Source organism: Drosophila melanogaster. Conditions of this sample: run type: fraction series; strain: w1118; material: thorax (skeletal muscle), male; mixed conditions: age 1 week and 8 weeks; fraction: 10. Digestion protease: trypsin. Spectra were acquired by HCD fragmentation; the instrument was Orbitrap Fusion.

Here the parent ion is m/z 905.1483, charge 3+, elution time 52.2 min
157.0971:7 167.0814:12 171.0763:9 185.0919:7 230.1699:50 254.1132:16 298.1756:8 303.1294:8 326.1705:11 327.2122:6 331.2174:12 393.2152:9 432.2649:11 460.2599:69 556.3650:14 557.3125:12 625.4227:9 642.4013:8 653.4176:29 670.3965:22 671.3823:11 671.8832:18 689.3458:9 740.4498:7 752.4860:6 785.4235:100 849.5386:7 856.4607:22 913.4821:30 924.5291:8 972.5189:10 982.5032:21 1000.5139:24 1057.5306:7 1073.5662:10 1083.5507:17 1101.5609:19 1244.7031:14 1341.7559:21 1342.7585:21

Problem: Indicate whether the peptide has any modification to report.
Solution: Yes. Modification list: a TMT 6/10/11-plex tag on the N-terminus and a TMT 6/10/11-plex tag on K16.

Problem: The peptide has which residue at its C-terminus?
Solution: S, that is, serine.

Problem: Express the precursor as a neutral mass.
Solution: The neutral mass is 2712.423 Da, from (m/z − 1.00728) × 3.

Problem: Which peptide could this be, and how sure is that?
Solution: {"(tmt)-TEPLDAGSTPSSPPTK(tmt)PVTAQSS": 0.99}

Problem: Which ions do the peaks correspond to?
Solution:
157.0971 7 int. PS-CO
167.0814 12 int. PS-H2O
171.0763 9 n/a
185.0919 7 int. PS
230.1699 50 tag ion
254.1132 16 n/a
298.1756 8 int. PVT
303.1294 8 y3-H2O
326.1705 11 int. PLD
327.2122 6 n/a
331.2174 12 b1
393.2152 9 n/a
432.2649 11 a2
460.2599 69 b2
556.3650 14 int. PTK(tmt)
557.3125 12 b3
625.4227 9 n/a
642.4013 8 a4
653.4176 29 int. PPTK(tmt)
670.3965 22 b4
671.3823 11 y11²⁺
671.8832 18 y11²⁺+i
689.3458 9 y7
740.4498 7 n/a
752.4860 6 int. PTK(tmt)PV
785.4235 100 b5
849.5386 7 int. PPTK(tmt)PV
856.4607 22 b6
913.4821 30 b7
924.5291 8 n/a
972.5189 10 a8
982.5032 21 b8-H2O
1000.5139 24 b8
1057.5306 7 n/a
1073.5662 10 a9
1083.5507 17 b9-H2O
1101.5609 19 b9
1244.7031 14 y10
1341.7559 21 y11
1342.7585 21 y11+i

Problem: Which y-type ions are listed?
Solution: y7, y10 and y11.

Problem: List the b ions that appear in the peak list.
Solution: b1, b2, b3, b4, b5, b6, b7, b8 and b9.